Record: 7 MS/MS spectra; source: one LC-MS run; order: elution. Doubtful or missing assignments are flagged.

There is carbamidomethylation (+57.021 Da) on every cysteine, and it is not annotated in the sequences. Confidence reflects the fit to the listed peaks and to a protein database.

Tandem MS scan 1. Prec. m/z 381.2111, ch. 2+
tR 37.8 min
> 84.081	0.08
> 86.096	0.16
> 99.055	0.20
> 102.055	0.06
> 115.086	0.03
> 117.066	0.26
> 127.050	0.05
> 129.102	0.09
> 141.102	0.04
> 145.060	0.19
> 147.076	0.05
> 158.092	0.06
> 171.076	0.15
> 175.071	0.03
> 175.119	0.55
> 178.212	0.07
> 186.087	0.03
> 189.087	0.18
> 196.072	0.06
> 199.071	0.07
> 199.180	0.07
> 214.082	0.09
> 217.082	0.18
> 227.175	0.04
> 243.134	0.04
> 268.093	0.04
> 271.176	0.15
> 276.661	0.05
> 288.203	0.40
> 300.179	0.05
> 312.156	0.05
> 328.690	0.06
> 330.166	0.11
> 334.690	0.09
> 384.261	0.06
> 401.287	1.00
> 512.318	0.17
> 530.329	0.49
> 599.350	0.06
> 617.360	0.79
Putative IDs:
  GSSELIR | high, 90%
Calculated monoisotopic mass: 760.4079 Da | Share of listed intensity explained: 84% | Stretches of unproven order: G1-S2
Peaks accounted for:
> 84.081	0.08 ?
> 86.096	0.16 immonium L/I
> 99.055	0.20 ?
> 102.055	0.06 immonium E
> 115.086	0.03 ?
> 117.066	0.26 a2
> 127.050	0.05 b2-H2O
> 129.102	0.09 ?
> 141.102	0.04 ?
> 145.060	0.19 b2
> 147.076	0.05 int(SS-CO)
> 158.092	0.06 y1-NH3
> 171.076	0.15 ?
> 175.071	0.03 int(SS)
> 175.119	0.55 y1
> 178.212	0.07 ?
> 186.087	0.03 ?
> 189.087	0.18 int(SE-CO)
> 196.072	0.06 ?
> 199.071	0.07 int(SE-H2O)
> 199.180	0.07 int(LI-CO)
> 214.082	0.09 b3-H2O
> 217.082	0.18 int(SE)
> 227.175	0.04 int(LI)
> 243.134	0.04 int(EL)
> 268.093	0.04 ?
> 271.176	0.15 y2-NH3
> 276.661	0.05 ?
> 288.203	0.40 y2
> 300.179	0.05 y5-H2O++
> 312.156	0.05 int(SEL-H2O)
> 328.690	0.06 ?
> 330.166	0.11 int(SEL)
> 334.690	0.09 ?
> 384.261	0.06 y3-NH3
> 401.287	1.00 y3
> 512.318	0.17 y4-H2O
> 530.329	0.49 y4
> 599.350	0.06 y5-H2O
> 617.360	0.79 y5

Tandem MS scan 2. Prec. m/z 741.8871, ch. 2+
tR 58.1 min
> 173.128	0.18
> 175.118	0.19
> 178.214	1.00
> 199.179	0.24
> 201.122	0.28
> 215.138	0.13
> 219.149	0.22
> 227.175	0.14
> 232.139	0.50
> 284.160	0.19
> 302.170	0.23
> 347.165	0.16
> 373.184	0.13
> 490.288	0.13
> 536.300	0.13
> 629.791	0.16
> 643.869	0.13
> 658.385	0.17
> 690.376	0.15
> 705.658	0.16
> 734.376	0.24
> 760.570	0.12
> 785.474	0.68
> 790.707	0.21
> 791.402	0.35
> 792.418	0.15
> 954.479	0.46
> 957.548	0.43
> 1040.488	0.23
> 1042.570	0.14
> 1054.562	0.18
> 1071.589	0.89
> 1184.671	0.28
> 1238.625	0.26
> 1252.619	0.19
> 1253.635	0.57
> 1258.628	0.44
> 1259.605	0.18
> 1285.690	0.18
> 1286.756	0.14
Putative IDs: unassigned

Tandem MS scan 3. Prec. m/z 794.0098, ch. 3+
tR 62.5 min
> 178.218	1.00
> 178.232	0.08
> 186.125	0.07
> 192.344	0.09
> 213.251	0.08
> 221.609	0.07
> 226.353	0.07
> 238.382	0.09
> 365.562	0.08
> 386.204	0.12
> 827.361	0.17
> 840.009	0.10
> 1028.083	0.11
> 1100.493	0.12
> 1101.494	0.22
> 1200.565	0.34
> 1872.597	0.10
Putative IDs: unassigned

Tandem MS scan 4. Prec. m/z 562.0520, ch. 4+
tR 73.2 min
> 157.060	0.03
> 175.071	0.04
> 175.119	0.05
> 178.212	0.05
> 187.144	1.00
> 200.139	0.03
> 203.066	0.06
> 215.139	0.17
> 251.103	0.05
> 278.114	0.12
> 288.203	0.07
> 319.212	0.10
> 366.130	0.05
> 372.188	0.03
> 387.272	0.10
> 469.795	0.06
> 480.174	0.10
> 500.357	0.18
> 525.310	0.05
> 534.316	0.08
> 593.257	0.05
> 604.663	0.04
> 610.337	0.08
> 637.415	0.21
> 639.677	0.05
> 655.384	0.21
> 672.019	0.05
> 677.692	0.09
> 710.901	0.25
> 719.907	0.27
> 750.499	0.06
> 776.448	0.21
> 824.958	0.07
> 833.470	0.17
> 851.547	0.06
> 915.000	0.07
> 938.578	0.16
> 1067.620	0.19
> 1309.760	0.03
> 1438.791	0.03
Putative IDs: no reliable match

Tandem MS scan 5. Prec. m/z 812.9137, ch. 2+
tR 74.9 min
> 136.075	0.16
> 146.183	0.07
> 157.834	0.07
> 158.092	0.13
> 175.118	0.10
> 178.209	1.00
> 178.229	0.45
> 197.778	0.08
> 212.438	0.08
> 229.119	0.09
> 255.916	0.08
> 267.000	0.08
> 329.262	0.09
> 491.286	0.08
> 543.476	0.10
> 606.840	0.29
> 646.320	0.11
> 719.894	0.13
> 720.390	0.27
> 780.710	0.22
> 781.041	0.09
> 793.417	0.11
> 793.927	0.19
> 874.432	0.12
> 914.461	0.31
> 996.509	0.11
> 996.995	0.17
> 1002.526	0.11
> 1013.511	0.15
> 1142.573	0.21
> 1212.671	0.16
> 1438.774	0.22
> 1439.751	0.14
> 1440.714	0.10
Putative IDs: unknown

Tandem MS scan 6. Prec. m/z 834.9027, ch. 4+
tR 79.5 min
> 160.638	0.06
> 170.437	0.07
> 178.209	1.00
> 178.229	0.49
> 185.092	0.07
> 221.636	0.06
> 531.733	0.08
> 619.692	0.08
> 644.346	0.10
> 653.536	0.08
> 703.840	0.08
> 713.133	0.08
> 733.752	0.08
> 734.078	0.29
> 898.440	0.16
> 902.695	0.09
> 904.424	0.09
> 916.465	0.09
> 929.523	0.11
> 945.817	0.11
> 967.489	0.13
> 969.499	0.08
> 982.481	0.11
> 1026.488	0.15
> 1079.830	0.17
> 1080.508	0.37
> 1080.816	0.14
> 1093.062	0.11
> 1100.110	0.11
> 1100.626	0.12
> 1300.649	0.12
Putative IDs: unknown

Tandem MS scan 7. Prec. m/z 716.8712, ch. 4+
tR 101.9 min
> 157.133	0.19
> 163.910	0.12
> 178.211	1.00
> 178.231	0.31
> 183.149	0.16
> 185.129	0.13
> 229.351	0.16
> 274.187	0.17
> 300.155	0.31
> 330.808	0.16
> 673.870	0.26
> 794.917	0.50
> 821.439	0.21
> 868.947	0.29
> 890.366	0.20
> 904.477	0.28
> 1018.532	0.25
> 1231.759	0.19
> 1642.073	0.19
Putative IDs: no peptide assigned

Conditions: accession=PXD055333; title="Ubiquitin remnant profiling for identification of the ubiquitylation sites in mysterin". The sample analysed here came from Homo sapiens. Experimental condition: strain: HEK293T; material: cells; genotype: mysterin RZ finger mutant (H4509A) overexpression; extract: K-ε-GG ubiquitin remnant peptide enrichment. The proteins had been digested by trypsin. How were the spectra acquired? On Orbitrap Fusion Lumos, using HCD.